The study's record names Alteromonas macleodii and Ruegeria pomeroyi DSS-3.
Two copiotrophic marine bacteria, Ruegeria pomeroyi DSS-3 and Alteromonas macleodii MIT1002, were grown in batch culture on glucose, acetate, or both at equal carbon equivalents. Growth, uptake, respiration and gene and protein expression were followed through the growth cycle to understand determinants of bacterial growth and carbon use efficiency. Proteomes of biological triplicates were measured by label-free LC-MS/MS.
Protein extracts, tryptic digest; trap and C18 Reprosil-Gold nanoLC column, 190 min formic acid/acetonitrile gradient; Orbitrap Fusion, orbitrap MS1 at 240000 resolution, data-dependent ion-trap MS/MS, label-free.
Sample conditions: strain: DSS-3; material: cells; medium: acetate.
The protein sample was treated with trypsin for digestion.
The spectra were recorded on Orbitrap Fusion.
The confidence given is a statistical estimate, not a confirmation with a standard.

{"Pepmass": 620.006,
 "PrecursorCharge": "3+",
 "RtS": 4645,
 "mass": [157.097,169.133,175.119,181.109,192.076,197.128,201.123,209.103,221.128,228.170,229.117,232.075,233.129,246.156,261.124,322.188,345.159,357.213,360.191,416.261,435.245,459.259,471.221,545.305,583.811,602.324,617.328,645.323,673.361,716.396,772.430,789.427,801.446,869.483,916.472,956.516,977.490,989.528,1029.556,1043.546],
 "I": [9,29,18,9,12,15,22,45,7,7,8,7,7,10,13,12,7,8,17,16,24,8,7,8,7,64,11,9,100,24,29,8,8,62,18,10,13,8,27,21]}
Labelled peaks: 673.361 = y6, 602.324 = y5, 869.483 = y8, 772.430 = y7, 169.133 = int(PV-28), 716.396 = b6, 435.245 = y8^2, 1043.546 = y10, 175.119 = y1, 360.191 = int(PYV), 416.261 = y3, 197.128 = int(PV), 261.124 = int(PY), 617.328 = b5, 956.516 = y9, 357.213 = b3, 989.528 = b9, 459.259 = int(PYVV), 545.305 = y4, 228.170 = b2, 233.129 = int(PY-28)
Match: VKEPYVVSSPVAGELQR - firm
Mods: none
Chemical formula: C83H136N22O26
Calculated mass: 1856.9996 Da
Taxon: Ruegeria pomeroyi
Stretches of unproven order: V1-K2, P4-Y5, L15-Q16